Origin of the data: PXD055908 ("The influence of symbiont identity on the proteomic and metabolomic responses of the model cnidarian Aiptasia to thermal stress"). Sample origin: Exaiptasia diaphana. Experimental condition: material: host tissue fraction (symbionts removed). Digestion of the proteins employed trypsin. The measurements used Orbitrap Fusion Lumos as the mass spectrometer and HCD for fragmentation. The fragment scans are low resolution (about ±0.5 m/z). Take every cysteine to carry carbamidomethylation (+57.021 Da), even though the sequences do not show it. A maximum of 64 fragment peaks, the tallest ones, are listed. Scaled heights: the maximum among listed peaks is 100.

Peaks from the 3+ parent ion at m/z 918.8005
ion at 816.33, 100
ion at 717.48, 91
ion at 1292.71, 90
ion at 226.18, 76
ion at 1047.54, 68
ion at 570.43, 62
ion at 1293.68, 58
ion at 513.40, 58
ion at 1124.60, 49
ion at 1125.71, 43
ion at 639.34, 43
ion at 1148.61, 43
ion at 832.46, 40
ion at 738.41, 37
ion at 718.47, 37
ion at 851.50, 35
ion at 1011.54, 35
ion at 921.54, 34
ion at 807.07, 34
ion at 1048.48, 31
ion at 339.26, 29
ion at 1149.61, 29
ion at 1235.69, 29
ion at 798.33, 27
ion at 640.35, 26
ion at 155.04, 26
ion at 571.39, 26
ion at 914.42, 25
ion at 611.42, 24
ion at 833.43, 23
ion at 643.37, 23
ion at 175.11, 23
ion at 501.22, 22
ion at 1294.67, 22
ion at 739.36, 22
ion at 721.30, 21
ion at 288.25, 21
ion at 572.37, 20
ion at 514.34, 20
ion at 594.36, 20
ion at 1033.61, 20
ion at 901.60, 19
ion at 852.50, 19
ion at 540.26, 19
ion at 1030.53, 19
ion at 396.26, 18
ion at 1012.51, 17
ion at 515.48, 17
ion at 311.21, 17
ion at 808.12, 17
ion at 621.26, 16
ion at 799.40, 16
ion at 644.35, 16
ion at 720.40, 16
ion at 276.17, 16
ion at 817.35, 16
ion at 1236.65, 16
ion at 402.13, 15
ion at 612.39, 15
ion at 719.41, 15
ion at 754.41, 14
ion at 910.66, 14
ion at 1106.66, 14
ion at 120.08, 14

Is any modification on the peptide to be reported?
None.

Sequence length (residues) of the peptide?
Number of residues: 27.

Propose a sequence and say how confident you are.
{"AGEGPQVVLCIPGALGSTQSDFGPQLR": "99%"}

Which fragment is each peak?
175.11: y1; 288.25: y2; 513.40: y4; 570.43: y5; 717.48: y6; 832.46: y7; 1047.54: y9; 1148.61: y10; 1235.69: y11; 1292.71: y12; 816.33: y16^2; 540.26: b6; 639.34: b7; 738.41: b8; 851.50: b9; 1011.54: b10; 1124.60: b11; 1030.53: y9-NH3; 621.26: b7-H2O; 720.40: b8-H2O; 721.30: b8-NH3; 1106.66: b11-H2O; 611.42: b12^2 or a7; 120.08: immonium F; 514.34: y4+i; 571.39: y5+i; 718.47: y6+i; 739.36: b8+i; 833.43: y7+i; 852.50: b9+i; 1012.51: b10+i; 1048.48: y9+i; 1125.71: b11+i; 1149.61: y10+i; 1236.65: y11+i; 1293.68: y12+i

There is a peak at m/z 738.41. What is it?
m/z 738.41 is due to b8, that is, the first 8 residues (AGEGPQVV), charge 1+.